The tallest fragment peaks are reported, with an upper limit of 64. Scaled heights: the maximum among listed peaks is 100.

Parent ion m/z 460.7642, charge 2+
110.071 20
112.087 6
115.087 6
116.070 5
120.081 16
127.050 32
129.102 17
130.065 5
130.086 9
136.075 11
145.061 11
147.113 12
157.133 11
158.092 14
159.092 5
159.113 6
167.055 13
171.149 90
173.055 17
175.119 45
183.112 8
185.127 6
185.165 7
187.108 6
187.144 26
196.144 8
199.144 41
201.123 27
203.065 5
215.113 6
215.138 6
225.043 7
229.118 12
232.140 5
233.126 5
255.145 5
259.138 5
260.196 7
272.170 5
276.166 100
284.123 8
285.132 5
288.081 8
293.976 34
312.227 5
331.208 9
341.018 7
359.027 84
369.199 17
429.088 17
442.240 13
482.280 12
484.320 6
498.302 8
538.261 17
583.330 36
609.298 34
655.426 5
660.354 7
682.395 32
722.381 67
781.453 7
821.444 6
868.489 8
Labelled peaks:
175.119: y1
276.166: y2
538.261: y4
609.298: y5
722.381: y6
821.444: y7
199.144: b2
312.227: b3
158.092: y1-NH3
259.138: y2-NH3
171.149: a2
157.133: internal LA-CO
185.127: internal LA
112.087: Imm-R-NH3
120.081: Imm-F
Putative peptide: VVLAFDTR (prob. 99%)
Mods: none | Molecular formula: C42H69N11O12 | Error: +1.2 ppm | Share of listed intensity explained: 42% | Cleavages seen: 6 of 7 | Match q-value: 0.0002

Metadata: Enzyme used for proteolysis: trypsin. Spectra from Q Exactive, fragmentation method HCD.